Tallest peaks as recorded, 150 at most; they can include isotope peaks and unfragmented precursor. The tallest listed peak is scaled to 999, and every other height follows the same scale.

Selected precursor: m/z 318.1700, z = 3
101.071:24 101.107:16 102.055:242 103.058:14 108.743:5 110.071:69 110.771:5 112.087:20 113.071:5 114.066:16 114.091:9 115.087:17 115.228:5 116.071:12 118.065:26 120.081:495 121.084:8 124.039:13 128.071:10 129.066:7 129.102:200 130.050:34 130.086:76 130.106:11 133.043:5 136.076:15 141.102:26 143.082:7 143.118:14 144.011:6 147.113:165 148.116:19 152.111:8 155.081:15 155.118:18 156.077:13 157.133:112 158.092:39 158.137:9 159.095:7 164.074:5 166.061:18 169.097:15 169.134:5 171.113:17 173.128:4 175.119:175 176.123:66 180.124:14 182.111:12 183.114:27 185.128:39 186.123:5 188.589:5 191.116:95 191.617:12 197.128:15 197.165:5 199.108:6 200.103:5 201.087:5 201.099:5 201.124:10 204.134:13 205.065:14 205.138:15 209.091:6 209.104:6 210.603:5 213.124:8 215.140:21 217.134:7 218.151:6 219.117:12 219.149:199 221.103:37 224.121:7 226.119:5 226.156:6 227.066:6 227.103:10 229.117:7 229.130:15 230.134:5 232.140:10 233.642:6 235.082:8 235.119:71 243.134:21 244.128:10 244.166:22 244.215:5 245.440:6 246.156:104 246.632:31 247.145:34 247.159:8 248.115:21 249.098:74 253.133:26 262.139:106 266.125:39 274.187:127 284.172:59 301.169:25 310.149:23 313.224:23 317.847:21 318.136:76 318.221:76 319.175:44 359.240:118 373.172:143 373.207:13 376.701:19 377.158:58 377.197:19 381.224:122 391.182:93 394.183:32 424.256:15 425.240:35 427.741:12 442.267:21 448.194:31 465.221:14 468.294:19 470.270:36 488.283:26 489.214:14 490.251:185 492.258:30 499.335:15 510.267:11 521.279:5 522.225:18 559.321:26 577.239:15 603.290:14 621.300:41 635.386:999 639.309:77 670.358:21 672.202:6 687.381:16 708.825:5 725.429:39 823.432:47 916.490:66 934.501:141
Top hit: QHQAELAR
Certainty: 99%
Modified residues: none
Calculated mass: 951.4886 Da
Precursor mass error: -0.5 ppm
Matched intensity: 20%
Backbone bonds with an ion: 6 of 7
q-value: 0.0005
Fragment matches: y1 at 175.119 | y2 at 246.156 | y3 at 359.240 | y3++ at 180.124 | y4 at 488.283 | y5 at 559.321 | y6 at 687.381 | b2 at 266.125 | b3 at 394.183 | b4 at 465.221 | y1-NH3 at 158.092 | y2-NH3 at 229.130 | y4-H2O at 470.270 | y6-NH3 at 670.358 | b2-H2O at 248.115 | b2-NH3 at 249.098 | b3-NH3 at 377.158 | b3-H2O++ at 188.589 | b4-NH3 at 448.194 | b5-NH3 at 577.239 | a1 at 101.071 | immonium E at 102.055 | immonium H at 110.071 | immonium R-NH3 at 112.087 | immonium E M+1 at 103.058 | y1-NH3 M+1 at 159.095 | y2-NH3 M+1 at 230.134 | y2 M+1 at 247.159

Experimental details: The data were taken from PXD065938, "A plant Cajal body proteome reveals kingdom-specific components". Derived from Nicotiana benthamiana. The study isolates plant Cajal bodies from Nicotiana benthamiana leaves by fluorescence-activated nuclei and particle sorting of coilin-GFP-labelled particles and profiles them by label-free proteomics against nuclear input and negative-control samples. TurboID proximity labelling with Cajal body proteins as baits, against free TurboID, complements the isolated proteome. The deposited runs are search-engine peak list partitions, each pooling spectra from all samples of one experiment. Experimental condition: material: leaf nuclear fractions and isolated Cajal bodies; extract: fluorescence-activated sorted nuclei and particles, crosslink reversed; method: label-free, Orbitrap Exploris 480, top20 HCD; pooled peak list. For digestion, trypsin was used. Multiply charged fragments may be listed at their singly charged m/z, since the data were charge-deconvoluted.